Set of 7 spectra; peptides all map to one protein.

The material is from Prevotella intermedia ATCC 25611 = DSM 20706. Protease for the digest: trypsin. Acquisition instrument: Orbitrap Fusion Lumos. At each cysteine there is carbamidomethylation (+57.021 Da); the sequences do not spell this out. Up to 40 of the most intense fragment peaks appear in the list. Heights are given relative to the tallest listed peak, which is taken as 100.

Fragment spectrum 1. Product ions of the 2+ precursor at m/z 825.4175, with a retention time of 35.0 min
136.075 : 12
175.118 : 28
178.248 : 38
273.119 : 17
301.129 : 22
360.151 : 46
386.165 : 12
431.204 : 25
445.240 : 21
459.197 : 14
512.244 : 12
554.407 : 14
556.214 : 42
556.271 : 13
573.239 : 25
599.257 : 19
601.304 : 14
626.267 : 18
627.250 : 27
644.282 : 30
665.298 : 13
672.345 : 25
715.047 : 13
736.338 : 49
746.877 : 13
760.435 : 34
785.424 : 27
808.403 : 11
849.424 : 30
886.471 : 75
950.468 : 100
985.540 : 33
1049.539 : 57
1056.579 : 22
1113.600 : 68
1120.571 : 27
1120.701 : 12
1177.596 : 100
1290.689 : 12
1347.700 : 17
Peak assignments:
1177.60 y12
950.47 y9
886.47 y9-CH4SO
1113.60 y12-CH4SO
1049.54 y10
736.34 y7
360.15 b4
985.54 y10-CH4SO
849.42 y8
175.12 y1
785.42 y8-CH4SO
1120.57 y11
672.35 y7-CH4SO
1056.58 y11-CH4SO
273.12 internal TNG
1347.70 y14
601.30 y6-CH4SO
665.30 y6
512.24 b6-H2O
1290.69 y13
Possible sequences:
1. STNGLGAVTIATNM(ox)AGR (confidence 0.99)

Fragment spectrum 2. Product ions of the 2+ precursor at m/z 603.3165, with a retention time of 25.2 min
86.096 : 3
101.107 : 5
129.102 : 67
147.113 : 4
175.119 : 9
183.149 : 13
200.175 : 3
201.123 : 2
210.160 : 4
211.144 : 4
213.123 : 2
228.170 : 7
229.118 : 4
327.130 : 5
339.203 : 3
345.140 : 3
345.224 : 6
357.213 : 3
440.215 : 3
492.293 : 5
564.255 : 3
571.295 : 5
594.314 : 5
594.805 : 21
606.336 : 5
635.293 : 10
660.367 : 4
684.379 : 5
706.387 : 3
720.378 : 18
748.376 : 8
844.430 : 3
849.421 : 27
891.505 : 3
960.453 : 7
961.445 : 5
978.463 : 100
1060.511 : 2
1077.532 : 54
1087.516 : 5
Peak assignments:
978.46 y8
1077.53 y9
849.42 y7
594.81 prec-NH3^2+
720.38 y6
175.12 y1
960.45 y8-H2O
228.17 b2
345.22 y3
606.34 y5
961.45 y8-NH3
594.31 prec-H2O^2+
101.11 a1
492.29 y4
229.12 internal VE
210.16 b2-H2O
211.14 b2-NH3
357.21 b3
86.10 L/I immonium
200.18 a2
339.20 b3-H2O
1060.51 y9-NH3
201.12 internal VE-CO
Possible sequences:
1. KVEENNFGIR (confidence 0.99)

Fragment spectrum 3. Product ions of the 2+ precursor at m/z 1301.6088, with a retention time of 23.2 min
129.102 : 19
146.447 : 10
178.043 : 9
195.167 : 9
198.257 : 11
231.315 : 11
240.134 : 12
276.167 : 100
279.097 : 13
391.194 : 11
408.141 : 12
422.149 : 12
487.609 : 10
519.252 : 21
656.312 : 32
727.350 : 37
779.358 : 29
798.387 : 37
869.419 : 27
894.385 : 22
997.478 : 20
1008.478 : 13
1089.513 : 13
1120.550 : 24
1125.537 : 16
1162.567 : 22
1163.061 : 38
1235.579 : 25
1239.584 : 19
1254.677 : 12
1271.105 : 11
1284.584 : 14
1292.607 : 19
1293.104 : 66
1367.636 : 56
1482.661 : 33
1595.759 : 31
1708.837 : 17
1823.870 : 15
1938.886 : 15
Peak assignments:
276.17 y2
1293.10 prec-NH3^2+
1367.64 y12
1163.06 y20^2+ iso1
798.39 y7
727.35 y6
1482.66 y13
656.31 y5
1595.76 y14
779.36 b6
869.42 y8
1235.58 b10
1120.55 b9
894.39 b7
1162.57 y20^2+
519.25 y4
997.48 y9
1292.61 prec-H2O^2+
1239.58 y11
1708.84 y15
1125.54 y10
1823.87 y16
1938.89 y17
279.10 b2
408.14 b3
391.19 y3
Possible sequences:
1. YDEKKDDLIDQNQQAAAHQDTR (confidence 0.99)

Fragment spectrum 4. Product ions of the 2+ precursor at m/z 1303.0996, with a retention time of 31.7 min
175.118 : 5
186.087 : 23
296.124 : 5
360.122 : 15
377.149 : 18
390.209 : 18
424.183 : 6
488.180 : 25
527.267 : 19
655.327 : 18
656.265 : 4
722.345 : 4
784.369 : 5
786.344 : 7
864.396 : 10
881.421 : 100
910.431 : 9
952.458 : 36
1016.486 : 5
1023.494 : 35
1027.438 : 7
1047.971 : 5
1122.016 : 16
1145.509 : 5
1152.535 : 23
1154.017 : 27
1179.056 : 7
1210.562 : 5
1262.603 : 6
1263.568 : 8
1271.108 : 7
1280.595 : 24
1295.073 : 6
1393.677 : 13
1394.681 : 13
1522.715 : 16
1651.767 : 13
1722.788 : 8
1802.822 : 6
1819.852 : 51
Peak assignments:
881.42 y7
1819.85 y16
952.46 y8
1023.49 y9
1154.02 y20^2+
488.18 internal PDM(ox)Q
1280.60 y11
1152.54 y10
186.09 b2
527.27 y4
390.21 y3
655.33 y5
1122.02 y20-CH4SO^2+
1522.72 y13
360.12 internal PDM(ox)
1394.68 y12 iso1
1393.68 y12
1651.77 y14
864.40 y7-NH3
910.43 y16^2+
1263.57 y11-NH3
1722.79 y15
1271.11 prec-CH4SO^2+
786.34 b7
1802.82 y16-NH3
175.12 y1
784.37 y6
1047.97 y18^2+
1145.51 y20-NH3^2+
1210.56 y21^2+
656.27 internal PDM(ox)QPA
722.35 b7-CH4SO
Possible sequences:
1. GQIPDM(ox)QPAEEIQEAAPEQHSQR (confidence 0.99)

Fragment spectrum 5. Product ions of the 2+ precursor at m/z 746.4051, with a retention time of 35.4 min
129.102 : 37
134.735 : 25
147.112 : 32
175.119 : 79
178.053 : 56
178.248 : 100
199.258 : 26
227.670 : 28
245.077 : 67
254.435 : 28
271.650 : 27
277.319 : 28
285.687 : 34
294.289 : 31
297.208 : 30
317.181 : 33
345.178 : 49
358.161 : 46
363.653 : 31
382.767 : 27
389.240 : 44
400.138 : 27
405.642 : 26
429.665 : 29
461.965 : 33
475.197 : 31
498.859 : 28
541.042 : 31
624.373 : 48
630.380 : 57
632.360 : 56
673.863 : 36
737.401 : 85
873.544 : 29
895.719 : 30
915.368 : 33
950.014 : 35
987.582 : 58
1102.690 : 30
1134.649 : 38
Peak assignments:
737.40 prec-H2O^2+
245.08 b2
987.58 y8
632.36 y5
624.37 y10^2+
358.16 b3
389.24 y3
1134.65 y9
129.10 y1-H2O
147.11 y1
873.54 y7
Possible sequences:
1. EDIFNKIDKLEK (confidence 0.99)

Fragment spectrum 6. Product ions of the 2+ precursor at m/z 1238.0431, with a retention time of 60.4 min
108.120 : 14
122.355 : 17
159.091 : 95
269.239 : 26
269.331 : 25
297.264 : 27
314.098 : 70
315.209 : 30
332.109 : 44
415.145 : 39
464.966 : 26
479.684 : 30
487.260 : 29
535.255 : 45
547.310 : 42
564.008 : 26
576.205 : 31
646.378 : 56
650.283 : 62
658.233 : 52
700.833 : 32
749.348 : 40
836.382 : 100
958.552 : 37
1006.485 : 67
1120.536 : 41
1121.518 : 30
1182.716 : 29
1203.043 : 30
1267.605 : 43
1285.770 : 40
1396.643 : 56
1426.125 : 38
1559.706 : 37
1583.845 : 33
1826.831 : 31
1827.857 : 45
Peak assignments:
836.38 y7
159.09 W immonium
314.10 b3-H2O
1006.49 y9
650.28 y5
1396.64 y12
535.26 y4
332.11 b3
1267.61 y11
1120.54 y10
749.35 y6
1559.71 y13
Possible sequences:
1. DSEWMGPLYEFNGLSVDCIDK (confidence 0.99)

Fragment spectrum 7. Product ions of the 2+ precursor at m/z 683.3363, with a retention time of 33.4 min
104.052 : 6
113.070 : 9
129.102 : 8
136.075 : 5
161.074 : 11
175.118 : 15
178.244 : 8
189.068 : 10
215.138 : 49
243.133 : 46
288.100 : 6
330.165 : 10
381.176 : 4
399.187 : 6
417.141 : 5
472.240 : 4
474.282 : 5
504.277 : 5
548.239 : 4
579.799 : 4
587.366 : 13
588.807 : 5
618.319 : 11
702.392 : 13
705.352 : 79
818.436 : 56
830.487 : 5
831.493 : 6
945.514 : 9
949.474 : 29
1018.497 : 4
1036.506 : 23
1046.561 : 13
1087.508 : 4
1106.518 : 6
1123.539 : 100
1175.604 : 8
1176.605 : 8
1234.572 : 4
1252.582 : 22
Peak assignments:
1123.54 y10
705.35 y6
818.44 y7
215.14 a2
243.13 b2
949.47 y8
1036.51 y9
1252.58 y11
175.12 y1
618.32 y5
330.17 b3
399.19 b4-H2O
1106.52 y10-NH3
104.05 M immonium
504.28 y4
1234.57 y11-H2O
1018.50 y9-H2O
548.24 b5
Possible sequences:
1. IESSMISNSIER (confidence 0.99)
Another precursor seems to contribute: GMETDKDIWIR, 2+, precursor 682.34. Ions: b2 189.07, y3 474.28, y4 587.37, y5 702.39, y6 830.49, y7 945.51, y8 1046.56, y9 1175.60

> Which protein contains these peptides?
Protein translocase subunit SecA (secA, A0A0T7APW0).

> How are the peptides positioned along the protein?
EDIFNKIDKLEK (82-93), DSEWMGPLYEFNGLSVDCIDK (229-249), STNGLGAVTIATNMAGR (693-709), IESSMISNSIER (789-800), KVEENNFGIR (804-813), GQIPDMQPAEEIQEAAPEQHSQR (1034-1056), YDEKKDDLIDQNQQAAAHQDTR (1057-1078).

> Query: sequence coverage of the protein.
117 out of 1118 residues (10%).